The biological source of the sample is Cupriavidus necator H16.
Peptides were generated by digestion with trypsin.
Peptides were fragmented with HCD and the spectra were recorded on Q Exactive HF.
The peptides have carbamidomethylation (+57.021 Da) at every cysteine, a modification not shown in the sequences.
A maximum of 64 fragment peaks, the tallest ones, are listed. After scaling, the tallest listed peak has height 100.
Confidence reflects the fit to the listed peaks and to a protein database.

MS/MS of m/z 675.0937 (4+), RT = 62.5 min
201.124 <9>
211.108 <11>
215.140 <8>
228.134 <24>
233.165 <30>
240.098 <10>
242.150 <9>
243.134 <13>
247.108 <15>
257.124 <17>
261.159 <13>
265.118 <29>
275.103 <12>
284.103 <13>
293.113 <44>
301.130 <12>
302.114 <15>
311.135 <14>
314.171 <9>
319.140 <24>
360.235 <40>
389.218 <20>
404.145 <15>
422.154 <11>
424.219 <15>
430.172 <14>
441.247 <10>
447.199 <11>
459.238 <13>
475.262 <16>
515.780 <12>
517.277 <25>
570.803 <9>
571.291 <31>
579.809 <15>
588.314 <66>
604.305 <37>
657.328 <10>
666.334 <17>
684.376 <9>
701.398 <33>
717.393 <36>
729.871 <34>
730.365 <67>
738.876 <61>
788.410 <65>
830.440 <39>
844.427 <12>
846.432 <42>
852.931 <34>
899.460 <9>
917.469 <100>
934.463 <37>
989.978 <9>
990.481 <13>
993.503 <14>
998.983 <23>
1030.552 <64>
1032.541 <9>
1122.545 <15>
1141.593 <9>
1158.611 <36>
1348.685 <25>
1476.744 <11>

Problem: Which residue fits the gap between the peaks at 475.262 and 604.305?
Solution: Difference 129.043, in line with glutamate (E) (residue mass 129.043).

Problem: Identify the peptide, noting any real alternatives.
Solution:
- FLQQAIEYEVQW[+3.9949]QIAEIEDGRK | fairly high, 90%

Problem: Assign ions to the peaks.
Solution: {"y3 +GRK": 360.235, "y4 +D": 475.262, "y5 +E": 604.305, "y6 +I": 717.393, "y7 +E": 846.432, "y8 +A": 917.469, "y8++": 459.238, "y9 +I": 1030.552, "y9++": 515.780, "y10 +Q": 1158.611, "y10++": 579.809, "y11 +W[+3.9949]": 1348.685, "y12 +Q": 1476.744, "y12++": 738.876, "y13++ +V": 788.410, "y14++ +E": 852.931, "y15++ +Y": 934.463, "y16++ +E": 998.983, "b2 +FL": 261.159, "b3 +Q": 389.218, "b4 +Q": 517.277, "b5 +A": 588.314, "b6 +I": 701.398, "b7 +E": 830.440, "b8 +Y": 993.503, "b9 +E": 1122.545, "y8-H2O": 899.460, "y10-NH3": 1141.593, "y10-H2O++": 570.803, "y12-H2O++": 729.871, "y12-NH3++": 730.365, "y16-H2O++": 989.978, "b5-NH3": 571.291, "b6-NH3": 684.376, "a2": 233.165, "internal IE-CO": 215.140, "internal VQ": 228.134, "internal LQ": 242.150, "internal IE": 243.134, "internal QQ": 257.124, "internal EY-CO": 265.118, "internal EY-H2O": 275.103, "internal EY": 293.113, "internal AIE": 314.171, "internal QW[+3.9949]": 319.140, "internal EYE-H2O": 404.145, "internal EYE": 422.154, "internal LQQA": 441.247, "internal QW[+3.9949]Q": 447.199, "y16-H2O++ isotope": 990.481}

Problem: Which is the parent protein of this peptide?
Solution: Aspartyl/glutamyl-tRNA(Asn/Gln) amidotransferase subunit B (gatB, Q0KFG1), residues 226 to 247.

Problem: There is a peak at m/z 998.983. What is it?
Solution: The m/z 998.983 peak is y16++, meaning the last 16 residues (EYEVQWQIAEIEDGRK), charge 2+.